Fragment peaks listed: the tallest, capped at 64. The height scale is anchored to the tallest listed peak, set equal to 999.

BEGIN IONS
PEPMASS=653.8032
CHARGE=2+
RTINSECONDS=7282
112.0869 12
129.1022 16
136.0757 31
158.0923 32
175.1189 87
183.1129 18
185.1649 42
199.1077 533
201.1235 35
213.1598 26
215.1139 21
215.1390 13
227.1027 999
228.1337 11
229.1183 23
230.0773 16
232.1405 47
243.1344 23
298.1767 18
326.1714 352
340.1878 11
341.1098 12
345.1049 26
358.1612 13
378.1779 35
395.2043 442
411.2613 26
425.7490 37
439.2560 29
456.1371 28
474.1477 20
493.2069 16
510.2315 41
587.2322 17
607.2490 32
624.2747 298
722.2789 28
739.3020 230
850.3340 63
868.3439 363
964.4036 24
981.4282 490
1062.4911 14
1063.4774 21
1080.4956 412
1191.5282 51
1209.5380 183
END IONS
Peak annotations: {"112.09": "R-NH3 immonium", "136.08": "Y immonium", "158.09": "y1-NH3", "175.12": "y1", "185.16": "internal VL-CO", "199.11": "a2", "201.12": "internal EV-CO", "213.16": "internal VL", "215.11": "y2-NH3", "215.14": "internal LE-CO", "227.10": "b2", "229.12": "internal EV", "230.08": "internal DN", "232.14": "y2", "243.13": "internal LE", "298.18": "a3", "326.17": "b3", "345.10": "internal DND", "358.16": "internal LED", "378.18": "y3-NH3", "395.20": "y3", "411.26": "a4", "439.26": "b4", "474.15": "internal EDND", "493.21": "y4-NH3", "510.23": "y4", "607.25": "y5-NH3", "624.27": "y5", "722.28": "y6-NH3", "739.30": "y6", "850.33": "y7-H2O", "868.34": "y7", "964.40": "y8-NH3", "981.43": "y8", "1062.49": "y9-H2O", "1063.48": "y9-NH3", "1080.50": "y9", "1191.53": "y10-H2O", "1209.54": "y10"}
Call: PEVLEDNDYGR
Match confidence: 99%
Other contenders: n/a
Mods: none; Precursor mass error: +6.2 ppm; Bonds covered: 10 of 10; Precursor neutral mass: 1305.592 Da; Stretches of unproven order: none

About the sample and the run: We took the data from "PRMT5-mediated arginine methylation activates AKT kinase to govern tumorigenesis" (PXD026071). organism=Homo sapiens. The study asks whether arginine methylation directly regulates AKT kinase activity and identifies PRMT5-mediated symmetric dimethylation of AKT1 at R391. For mass spectrometry, HA-AKT1 was expressed in HEK293T cells, immunoprecipitated, gel-purified and digested to map the methylation site. HA-AKT1 immunoprecipitated from transfected HEK293T cells, SDS-PAGE band excised, trypsin digested; EASY nLC 1200, C18 50 cm column, 180 min gradient; Orbitrap Fusion Lumos DDA with HCD; MaxQuant search. Sample conditions: strain: HEK293T; material: cells; genotype: HA-AKT1 overexpression; time: 48 h post transfection; extract: HA immunoprecipitation, AKT1 gel band. Protease used: trypsin. Instrument = Orbitrap Fusion Lumos; fragmentation = HCD.